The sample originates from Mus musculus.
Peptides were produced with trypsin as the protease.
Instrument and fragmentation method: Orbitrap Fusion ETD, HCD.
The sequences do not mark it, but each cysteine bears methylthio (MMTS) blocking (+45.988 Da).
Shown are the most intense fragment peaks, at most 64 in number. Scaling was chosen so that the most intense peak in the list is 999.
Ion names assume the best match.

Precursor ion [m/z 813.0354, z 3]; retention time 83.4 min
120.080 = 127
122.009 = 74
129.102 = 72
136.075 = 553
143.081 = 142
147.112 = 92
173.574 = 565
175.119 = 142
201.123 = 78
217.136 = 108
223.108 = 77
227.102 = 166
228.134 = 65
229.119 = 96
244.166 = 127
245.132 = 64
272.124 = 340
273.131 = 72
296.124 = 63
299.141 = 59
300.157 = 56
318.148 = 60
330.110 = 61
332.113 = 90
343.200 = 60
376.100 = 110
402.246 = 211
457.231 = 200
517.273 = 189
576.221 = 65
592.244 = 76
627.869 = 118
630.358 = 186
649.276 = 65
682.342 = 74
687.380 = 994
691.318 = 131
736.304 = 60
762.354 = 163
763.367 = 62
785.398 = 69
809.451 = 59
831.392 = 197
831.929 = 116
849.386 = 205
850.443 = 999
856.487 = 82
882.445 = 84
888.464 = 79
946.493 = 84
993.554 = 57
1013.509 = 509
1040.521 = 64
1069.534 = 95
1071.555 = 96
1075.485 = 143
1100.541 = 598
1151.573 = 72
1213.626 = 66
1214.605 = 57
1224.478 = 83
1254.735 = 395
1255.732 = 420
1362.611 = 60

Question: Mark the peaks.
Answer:
175.12: y1+ +R
402.25: y3+ +NI
517.27: y4+ +D
630.36: y5+ +L
687.38: y6+ +G
850.44: y7+ +Y
1013.51: y8+ +Y
1100.54: y9+ +S
1213.63: y10+ +L
1362.61: y11+ +C
245.13: b2+ +IM
592.24: b5+ +EAM(ox)
691.32: b6+ +V
762.35: b7+ +A
849.39: b8+ +S
1075.49: b10+ +PE
1224.48: b11+ +C
882.45: b9-CH4SO+
217.14: a2+
201.12: internal LS
227.10: internal PE
228.13: internal NI
229.12: internal LD
318.15: internal AM(ox)V
376.10: internal PEC
136.08: Imm-Y

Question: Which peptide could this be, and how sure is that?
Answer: IMEAM(ox)VASPECLSYYGLDNIR - fairly confident, 95%